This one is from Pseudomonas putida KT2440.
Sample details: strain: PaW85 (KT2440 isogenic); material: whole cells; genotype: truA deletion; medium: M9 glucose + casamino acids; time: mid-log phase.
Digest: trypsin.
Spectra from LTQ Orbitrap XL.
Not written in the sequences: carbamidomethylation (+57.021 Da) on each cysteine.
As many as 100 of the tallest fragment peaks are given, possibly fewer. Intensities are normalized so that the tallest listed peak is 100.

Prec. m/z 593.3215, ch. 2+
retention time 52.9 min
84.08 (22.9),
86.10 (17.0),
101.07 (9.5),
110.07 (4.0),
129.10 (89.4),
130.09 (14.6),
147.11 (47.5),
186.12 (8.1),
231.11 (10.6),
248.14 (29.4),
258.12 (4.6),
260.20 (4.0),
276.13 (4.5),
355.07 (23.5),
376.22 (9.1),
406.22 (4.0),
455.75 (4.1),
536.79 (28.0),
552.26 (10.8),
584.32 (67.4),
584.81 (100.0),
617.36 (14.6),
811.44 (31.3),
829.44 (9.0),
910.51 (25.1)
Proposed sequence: QFVGHLQTQK
Est. probability: 0.99
Other contenders: none in contention
Modified residues: none
Molecular formula: C53H84N16O15
Precursor mass error: -1.5 ppm
Explained intensity: 86%
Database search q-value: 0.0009
Protein's organism: Pseudomonas putida
Neutral mass: 1184.628 Da
Fragment annotation: 84.08 [imm K-NH3], 86.10 [imm L/I], 101.07 [a1+], 110.07 [imm H], 129.10 [y1-H2O+], 130.09 [y1-NH3+], 147.11 [y1+], 248.14 [a2+], 258.12 [b2-H2O+], 276.13 [b2+], 376.22 [y3+], 406.22 [y7++], 455.75 [y8++], 552.26 [b5-NH3+], 584.32 [prec-H2O++], 584.81 [prec-NH3++], 617.36 [y5+], 811.44 [y7+], 910.51 [y8+]